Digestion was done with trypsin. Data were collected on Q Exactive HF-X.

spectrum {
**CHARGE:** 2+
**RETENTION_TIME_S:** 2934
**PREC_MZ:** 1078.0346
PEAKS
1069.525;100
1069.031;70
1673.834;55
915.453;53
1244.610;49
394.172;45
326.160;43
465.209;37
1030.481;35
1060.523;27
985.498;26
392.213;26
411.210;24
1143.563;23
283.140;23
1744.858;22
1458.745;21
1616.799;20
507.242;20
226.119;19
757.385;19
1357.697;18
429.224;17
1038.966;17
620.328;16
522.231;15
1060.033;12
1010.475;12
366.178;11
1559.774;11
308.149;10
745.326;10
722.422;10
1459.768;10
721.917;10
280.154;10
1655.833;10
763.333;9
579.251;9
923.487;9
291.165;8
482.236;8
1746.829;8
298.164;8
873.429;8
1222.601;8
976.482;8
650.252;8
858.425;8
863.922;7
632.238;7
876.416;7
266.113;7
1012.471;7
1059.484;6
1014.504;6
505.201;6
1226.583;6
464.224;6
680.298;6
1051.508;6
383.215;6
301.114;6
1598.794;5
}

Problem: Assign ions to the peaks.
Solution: 226.119 = int PQ; 266.113 = b3-NH3+; 283.140 = b3+; 291.165 = y3+; 366.178 = int HLD; 392.213 = y4+; 394.172 = b4-NH3+; 464.224 = b5-H2O+; 465.209 = b5-NH3+; 482.236 = b5+; 507.242 = y5+; 522.231 = b6-NH3+; 579.251 = b7-NH3+; 620.328 = y6+; 680.298 = b8-NH3+; 757.385 = y7+; 858.425 = y8+; 863.922 = y18-H2O++; 873.429 = b18-H2O++; 915.453 = y9+; 976.482 = y20-H2O++; 985.498 = y20++; 1012.471 = y10-H2O+; 1030.481 = y10+; 1069.031 = precursor-H2O++; 1069.525 = precursor-NH3++; 1143.563 = y11+; 1222.601 = b13-H2O+; 1244.610 = y12+; 1357.697 = y13+; 1458.745 = y14+; 1559.774 = y15+; 1598.794 = y16-H2O+; 1616.799 = y16+; 1655.833 = y17-H2O+; 1673.834 = y17+; 1744.858 = y18+; 1746.829 = b18-NH3+

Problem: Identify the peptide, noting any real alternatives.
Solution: {"QGPQAGGTTLTIN(deam)GTHLDTGSK": 0.99}

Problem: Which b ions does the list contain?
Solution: b3 and b5.